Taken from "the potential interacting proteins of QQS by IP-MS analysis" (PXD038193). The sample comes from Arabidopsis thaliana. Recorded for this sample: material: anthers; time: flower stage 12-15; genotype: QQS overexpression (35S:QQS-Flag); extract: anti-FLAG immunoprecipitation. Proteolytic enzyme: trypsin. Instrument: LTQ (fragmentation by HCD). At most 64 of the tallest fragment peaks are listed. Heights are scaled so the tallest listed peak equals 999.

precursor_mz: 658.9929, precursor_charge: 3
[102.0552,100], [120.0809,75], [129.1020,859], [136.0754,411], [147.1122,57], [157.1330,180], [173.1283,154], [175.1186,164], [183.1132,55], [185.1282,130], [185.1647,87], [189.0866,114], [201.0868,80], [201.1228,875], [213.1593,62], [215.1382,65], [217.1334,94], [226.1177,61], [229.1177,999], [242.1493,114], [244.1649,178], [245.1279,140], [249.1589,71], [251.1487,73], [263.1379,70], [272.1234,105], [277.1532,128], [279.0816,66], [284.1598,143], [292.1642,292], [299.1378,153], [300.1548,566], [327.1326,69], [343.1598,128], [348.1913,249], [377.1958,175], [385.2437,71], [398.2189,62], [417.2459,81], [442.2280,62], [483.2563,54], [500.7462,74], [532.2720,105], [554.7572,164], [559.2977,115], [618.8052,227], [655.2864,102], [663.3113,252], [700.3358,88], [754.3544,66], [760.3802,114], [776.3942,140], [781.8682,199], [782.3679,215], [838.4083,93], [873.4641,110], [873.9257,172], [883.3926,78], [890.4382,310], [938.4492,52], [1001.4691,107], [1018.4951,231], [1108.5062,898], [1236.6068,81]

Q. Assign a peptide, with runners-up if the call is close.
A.
#1 VEAIYYKPQEVYDAMR - 99%

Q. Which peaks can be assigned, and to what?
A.
mz,ion
102.0552,immonium E
136.0754,immonium Y
157.1330,int(AI-CO)
175.1186,y1+
185.1282,int(AI)
201.0868,int(EA)
201.1228,a2+
226.1177,int(PQ)
229.1177,b2+
249.1589,int(IY-CO)
263.1379,int(VY)
277.1532,int(IY)
292.1642,int(YK)
299.1378,int(YY-CO)
300.1548,b3+
327.1326,int(YY)
348.1913,int(AIY)
377.1958,y3+
483.2563,int(KPQE)
554.7572,y9++
618.8052,y10++
655.2864,y5+
700.3358,y11++
754.3544,y6+
781.8682,y12++
782.3679,y12++ isotope
838.4083,y13++
873.9257,y14++
883.3926,y7+
938.4492,y15++
1108.5062,y9+
1236.6068,y10+

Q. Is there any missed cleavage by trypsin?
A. Missed sites: 0.

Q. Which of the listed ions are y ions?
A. y1, y3, y5, y6, y7, y9, y10, y11, y12, y13, y14 and y15.

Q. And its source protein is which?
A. Eukaryotic translation initiation factor 3 subunit C (TIF3C1, O49160), residues 419 to 434; the same sequence is also encoded elsewhere (other genes: 3).